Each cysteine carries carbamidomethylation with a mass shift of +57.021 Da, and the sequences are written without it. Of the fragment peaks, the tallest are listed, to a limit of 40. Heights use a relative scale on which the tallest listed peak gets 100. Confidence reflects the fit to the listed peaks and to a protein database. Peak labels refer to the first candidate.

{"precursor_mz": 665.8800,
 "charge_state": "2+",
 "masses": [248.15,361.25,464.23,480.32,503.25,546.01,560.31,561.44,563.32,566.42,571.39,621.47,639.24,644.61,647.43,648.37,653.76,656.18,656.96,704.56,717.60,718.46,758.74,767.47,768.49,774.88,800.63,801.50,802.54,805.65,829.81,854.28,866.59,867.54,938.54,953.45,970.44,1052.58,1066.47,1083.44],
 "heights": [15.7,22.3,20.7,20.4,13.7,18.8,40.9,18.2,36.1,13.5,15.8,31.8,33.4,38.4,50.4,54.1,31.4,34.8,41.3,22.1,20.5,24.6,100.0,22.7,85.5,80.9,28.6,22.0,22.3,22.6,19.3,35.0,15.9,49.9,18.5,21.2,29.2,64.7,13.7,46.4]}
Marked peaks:
y2 248.15
y3 361.25
b4 464.23
b5 563.32
y5 621.47
precursor-H2O++ 656.96
y6 768.49
y7 867.54
y8 938.54
b8-NH3 953.45
b8 970.44
y9 1052.58
b9-NH3 1066.47
b9 1083.44
Candidates, best first:
- FMNAVFFLLPK[Label:2H(4)] (99%)
Chemical formula: C67H95[2H]4N13O13S
Theoretical neutral mass: 1329.7457 Da
Precursor mass error: -0.2 ppm
Backbone bonds with an ion: 7 of 10
Protein: DNA-dependent protein kinase catalytic subunit (PRKDC, P78527)
Residues: 2378-2388
Taxon: Homo sapiens
Residues the ladder does not order: F1-M2, F7-L8, P10-K11

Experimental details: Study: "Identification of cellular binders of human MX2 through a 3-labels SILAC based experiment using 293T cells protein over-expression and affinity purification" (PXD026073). Origin (species): Homo sapiens. Sample details: strain: 293T; material: cell lysate; extract: streptavidin affinity purification. Cleaved with trypsin. Instrument for these spectra: LTQ Orbitrap Velos. MS2 resolution: low (0.5 m/z tolerance).